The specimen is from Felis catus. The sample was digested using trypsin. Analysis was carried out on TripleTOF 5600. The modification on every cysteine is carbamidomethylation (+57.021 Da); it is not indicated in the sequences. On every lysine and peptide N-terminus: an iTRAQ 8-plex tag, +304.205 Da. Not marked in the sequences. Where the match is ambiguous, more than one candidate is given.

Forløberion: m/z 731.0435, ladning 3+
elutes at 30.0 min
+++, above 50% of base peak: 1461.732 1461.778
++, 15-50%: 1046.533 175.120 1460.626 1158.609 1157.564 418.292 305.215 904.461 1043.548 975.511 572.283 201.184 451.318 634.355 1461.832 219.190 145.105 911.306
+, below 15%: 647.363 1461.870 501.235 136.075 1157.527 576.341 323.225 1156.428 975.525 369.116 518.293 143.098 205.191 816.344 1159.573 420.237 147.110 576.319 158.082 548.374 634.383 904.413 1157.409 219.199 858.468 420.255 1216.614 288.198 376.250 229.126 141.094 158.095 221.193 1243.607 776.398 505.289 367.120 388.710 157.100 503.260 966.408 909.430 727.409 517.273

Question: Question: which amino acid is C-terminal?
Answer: The residue is arginine (R).

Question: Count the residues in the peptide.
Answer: 19 residues.

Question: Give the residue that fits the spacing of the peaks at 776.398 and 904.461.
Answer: The spacing of 128.063 matches glutamine (Q), whose residue mass is 128.059.

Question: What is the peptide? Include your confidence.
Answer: AEAAEQAAVAANQESSIAR 99%

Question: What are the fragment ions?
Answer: y1 175.120, y12 1216.614, b1 376.250, b2 505.289, b3 576.319, b4 647.363, b5 776.398, b6 904.461, b7 975.511, b8 1046.533, y1-NH3 158.095, y2-NH3 229.126

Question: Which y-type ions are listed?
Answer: y1 and y12.

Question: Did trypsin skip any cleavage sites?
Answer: None were missed.

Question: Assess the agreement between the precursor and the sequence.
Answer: That is an error of -4.4 ppm, since the calculated m/z is 731.0467.